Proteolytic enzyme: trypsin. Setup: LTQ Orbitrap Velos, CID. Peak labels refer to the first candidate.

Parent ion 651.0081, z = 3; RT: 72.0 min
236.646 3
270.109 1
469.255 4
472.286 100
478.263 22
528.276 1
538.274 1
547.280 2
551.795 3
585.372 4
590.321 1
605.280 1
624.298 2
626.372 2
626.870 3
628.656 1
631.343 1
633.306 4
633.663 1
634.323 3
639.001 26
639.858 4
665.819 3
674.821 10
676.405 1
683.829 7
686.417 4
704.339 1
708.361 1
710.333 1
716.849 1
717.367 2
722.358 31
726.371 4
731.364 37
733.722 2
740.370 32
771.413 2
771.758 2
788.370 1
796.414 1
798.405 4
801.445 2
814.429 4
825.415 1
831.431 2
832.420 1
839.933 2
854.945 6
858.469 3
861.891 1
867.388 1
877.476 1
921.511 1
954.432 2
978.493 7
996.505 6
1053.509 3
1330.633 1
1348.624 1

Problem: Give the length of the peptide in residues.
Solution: The peptide has 17 residues.

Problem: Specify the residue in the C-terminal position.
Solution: That is arginine (R).

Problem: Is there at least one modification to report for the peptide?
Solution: Nope.

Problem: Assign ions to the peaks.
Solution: 472.286 y4, 731.364 b13-H2O(2+), 740.370 b13(2+), 478.263 y9(2+), 674.821 b12-H2O(2+), 683.829 b12(2+), 978.493 b8-H2O, 996.505 b8, 854.945 y15(2+), 585.372 y5, 633.306 b11(2+), 686.417 y6, 469.255 y9-H2O(2+), 798.405 y14(2+), 551.795 y10(2+), 236.646 y4(2+), 858.469 y8, 624.298 b11-H2O(2+), 831.431 b7-H2O, 547.280 b9(2+), 801.445 y7, 270.109 internal-PGD, 538.274 b9-H2O(2+)

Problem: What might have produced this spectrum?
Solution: ELLSKYDFPGDTIPVTR (confidence 0.99)

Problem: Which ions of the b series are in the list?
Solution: b8, b9, b11, b12 and b13.